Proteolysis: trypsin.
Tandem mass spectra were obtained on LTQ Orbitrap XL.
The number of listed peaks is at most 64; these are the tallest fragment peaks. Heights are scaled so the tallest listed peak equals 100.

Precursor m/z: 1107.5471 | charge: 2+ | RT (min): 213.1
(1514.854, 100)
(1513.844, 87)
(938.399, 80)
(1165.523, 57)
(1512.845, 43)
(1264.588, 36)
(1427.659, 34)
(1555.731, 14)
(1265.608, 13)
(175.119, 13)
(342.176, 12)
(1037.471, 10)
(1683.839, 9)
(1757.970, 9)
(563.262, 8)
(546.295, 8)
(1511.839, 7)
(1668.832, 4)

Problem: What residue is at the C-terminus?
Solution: R, arginine.

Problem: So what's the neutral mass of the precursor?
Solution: 2213.080 Da [(m/z − 1.00728) × 2].

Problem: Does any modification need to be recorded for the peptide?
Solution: Yes, this peptide carries carbamidomethylation on C17.

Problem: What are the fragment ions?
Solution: 175.12 y1; 563.26 y4; 938.40 y7; 1037.47 y8; 1165.52 y10; 1264.59 y11; 1427.66 y12; 1555.73 y13; 1668.83 y14; 546.30 b5

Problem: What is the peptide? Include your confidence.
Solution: FLDVALQYVGAVPYDEC[+57.0215]VR
Match confidence: firm